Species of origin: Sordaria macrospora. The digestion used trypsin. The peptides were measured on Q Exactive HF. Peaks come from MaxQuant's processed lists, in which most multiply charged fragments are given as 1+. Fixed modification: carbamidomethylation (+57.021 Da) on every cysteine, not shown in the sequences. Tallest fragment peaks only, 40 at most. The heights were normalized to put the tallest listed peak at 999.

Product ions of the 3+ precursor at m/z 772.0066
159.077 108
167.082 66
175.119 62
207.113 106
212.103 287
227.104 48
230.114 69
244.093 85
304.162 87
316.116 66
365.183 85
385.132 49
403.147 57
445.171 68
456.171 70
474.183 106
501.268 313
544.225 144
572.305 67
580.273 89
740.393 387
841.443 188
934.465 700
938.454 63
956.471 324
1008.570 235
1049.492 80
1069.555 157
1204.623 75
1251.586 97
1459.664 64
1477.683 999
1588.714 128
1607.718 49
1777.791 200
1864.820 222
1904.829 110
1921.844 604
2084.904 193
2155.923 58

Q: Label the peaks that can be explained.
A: 175.119 = y1 | 304.162 = y2 | 580.273 = y4 | 934.465 = y7 | 1049.492 = y8 | 1251.586 = y10 | 1477.683 = y12 | 1777.791 = y15 | 1864.820 = y16 | 1921.844 = y17 | 2084.904 = y18 | 159.077 = b2 | 230.114 = b3 | 1459.664 = y12-18 | 1588.714 = y13-18 | 1904.829 = y17-17 | 212.103 = b3-18 | 227.104 = int(EP) | 244.093 = int(NE) | 544.225 = int(PETTD)

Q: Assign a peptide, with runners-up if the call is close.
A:
1. ASAYGSGNEPETTDPEKFEER - 99%

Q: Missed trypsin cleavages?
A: Count: 1. Location: after K17.

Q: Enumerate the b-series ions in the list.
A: b2 and b3.

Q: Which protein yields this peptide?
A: Glutamate synthase [NADH] (SMACR_02431, A0A8S8ZNE8), residues 190 to 210.

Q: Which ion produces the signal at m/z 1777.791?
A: You are looking at y15 at m/z 1777.791, which corresponds to the last 15 residues (GNEPETTDPEKFEER), charge 1+.